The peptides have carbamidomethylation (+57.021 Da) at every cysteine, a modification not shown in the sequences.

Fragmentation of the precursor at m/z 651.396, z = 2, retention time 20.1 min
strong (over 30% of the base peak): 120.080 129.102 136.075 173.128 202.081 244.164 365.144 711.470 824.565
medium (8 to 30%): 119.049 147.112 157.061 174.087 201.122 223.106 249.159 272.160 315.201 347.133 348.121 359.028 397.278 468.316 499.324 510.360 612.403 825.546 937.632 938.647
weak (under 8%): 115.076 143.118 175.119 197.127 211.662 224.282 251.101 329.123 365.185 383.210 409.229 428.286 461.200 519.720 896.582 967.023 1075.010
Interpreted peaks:
136.075	imm(Y)
365.144	b3
244.164	y2
711.470	y7
202.081	b2
824.565	y8
129.102	y1-H2O
612.403	y6
347.133	b3-H2O
174.087	a2
937.632	y9
315.201	y3
147.112	y1
397.278	internal LVLA
223.106	internal SY-CO
499.324	y5
348.121	b3-NH3
251.101	internal SY
461.200	b4-NH3
428.286	y4
Matches:
1. NSYLLVLALAPK: 0.99
PTMs: none
Monoisotopic mass: 1300.7755 Da
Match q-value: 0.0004
Neutral mass: 1300.777 Da

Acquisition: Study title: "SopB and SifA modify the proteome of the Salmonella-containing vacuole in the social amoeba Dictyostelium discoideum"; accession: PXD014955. The study covers Dictyostelium discoideum and Salmonella enterica subsp. enterica serovar Typhimurium str. 14028S. The study asks how the Salmonella Typhimurium effectors SopB and SifA remodel the Salmonella-containing vacuole in the amoeba Dictyostelium discoideum. Fractions enriched in the vacuoles were isolated from amoebae infected with wild-type, sopB or sifA bacteria and analysed by gel-fractionated shotgun proteomics. Protease for the digest: trypsin. For these measurements the instrument was Q Exactive and fragmentation was done by HCD.